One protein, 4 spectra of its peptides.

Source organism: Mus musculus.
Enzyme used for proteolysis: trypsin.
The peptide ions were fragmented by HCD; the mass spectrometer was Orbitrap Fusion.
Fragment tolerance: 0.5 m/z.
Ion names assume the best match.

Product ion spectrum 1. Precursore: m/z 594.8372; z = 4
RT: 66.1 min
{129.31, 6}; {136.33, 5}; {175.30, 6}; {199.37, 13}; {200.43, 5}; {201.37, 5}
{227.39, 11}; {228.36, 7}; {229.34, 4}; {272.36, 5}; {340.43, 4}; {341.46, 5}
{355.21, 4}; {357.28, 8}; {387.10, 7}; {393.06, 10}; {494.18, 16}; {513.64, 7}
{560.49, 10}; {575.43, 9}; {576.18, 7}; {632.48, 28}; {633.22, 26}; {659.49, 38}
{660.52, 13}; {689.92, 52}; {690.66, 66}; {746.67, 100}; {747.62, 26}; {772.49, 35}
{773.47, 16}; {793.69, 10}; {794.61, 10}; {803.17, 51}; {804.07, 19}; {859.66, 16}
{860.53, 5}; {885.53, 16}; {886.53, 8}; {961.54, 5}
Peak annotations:
175.30,y1
393.06,y6++
494.18,y8++
575.43,y9++
632.48,y10++
689.92,y11++
746.67,y12++
803.17,y13++
859.66,y14++
560.49,b6
659.49,b7
772.49,b8
885.53,b9
660.52,b7 iso1
773.47,b8 iso1
886.53,b9 iso1
Best candidate: KVTSSGVLLLDNYSDRIQVLR - secure

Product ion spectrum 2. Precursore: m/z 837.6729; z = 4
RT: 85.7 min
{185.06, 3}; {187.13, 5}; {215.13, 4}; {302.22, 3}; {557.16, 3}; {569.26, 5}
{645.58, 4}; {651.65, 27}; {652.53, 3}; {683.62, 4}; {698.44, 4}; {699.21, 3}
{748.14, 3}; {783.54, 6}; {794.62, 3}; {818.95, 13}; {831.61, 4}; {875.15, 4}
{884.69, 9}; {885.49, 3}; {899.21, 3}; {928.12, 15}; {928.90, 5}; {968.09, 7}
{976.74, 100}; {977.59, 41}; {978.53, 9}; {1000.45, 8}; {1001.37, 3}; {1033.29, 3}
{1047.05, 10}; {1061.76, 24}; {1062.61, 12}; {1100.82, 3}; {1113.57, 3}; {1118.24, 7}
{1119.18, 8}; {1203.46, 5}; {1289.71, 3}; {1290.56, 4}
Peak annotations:
698.44,y6
569.26,y10++
818.95,y15++
884.69,y16++
928.12,y17++
976.74,y18++
651.65,y18+++
1061.76,y20++
1118.24,y21++
1203.46,y23++
215.13,b2
302.22,b3
1000.45,b10
1113.57,b11
187.13,a2
1001.37,b10 iso1
Best candidate: TLSPSEEAQGLLGLPSMAAEVEAPRDHLAAMR - secure

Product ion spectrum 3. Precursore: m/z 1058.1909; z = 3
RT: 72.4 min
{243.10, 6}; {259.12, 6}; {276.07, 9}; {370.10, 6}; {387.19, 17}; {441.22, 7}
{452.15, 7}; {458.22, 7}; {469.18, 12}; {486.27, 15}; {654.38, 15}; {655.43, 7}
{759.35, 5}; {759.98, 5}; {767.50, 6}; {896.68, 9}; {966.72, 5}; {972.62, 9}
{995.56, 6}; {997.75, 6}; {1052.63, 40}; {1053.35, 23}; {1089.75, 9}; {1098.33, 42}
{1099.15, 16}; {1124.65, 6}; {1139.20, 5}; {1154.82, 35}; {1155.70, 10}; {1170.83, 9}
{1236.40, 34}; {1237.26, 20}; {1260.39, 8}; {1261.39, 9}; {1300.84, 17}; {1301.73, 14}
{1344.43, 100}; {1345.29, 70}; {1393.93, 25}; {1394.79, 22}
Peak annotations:
654.38,y6
767.50,y7
995.56,y9
1124.65,y10
759.35,y13++
997.75,y17++
1098.33,y19++
1154.82,y20++
1236.40,y21++
1300.84,y22++
1344.43,y23++
1393.93,y24++
972.62,y25+++
259.12,b3
387.19,b4
486.27,b5
1089.75,b19++
1139.20,b20++
1260.39,b22++
452.15,y4-H2O
370.10,b4-NH3
469.18,b5-NH3
458.22,a5
896.68,y23+++ or y8
1052.63,prec-H2O+++
655.43,y6 iso1
Best candidate: SGNQVSEYISNTFLDKQHEVEIPSPTPR - secure

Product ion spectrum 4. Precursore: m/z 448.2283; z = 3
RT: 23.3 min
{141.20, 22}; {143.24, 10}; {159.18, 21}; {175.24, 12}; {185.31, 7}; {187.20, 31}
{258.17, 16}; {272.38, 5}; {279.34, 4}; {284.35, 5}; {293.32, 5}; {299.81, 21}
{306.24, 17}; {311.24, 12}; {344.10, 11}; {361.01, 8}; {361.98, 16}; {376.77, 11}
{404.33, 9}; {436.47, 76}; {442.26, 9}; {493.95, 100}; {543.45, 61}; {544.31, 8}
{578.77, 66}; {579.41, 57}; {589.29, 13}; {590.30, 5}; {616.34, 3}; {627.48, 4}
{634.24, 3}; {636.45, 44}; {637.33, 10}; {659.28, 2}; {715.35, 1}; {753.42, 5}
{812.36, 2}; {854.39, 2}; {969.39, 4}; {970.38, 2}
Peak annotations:
175.24,y1
442.26,y4
299.81,y5++
436.47,y8++
493.95,y9++
543.45,y10++
578.77,y11++
636.45,y12++
187.20,b2
258.17,b3
753.42,y7-NH3
376.77,y7-H2O++
627.48,y12-H2O++
159.18,a2
Best candidate: ADAVDTGDRPGLR - secure

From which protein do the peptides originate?
3',5'-cyclic-AMP phosphodiesterase 4A (Pde4a, O89084).

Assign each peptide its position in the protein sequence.
ADAVDTGDRPGLR (68-80), SGNQVSEYISNTFLDKQHEVEIPSPTPR (274-301), KVTSSGVLLLDNYSDRIQVLR (550-570), TLSPSEEAQGLLGLPSMAAEVEAPRDHLAAMR (784-815).

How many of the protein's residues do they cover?
They cover 11% of the protein, 94 of its 844 residues.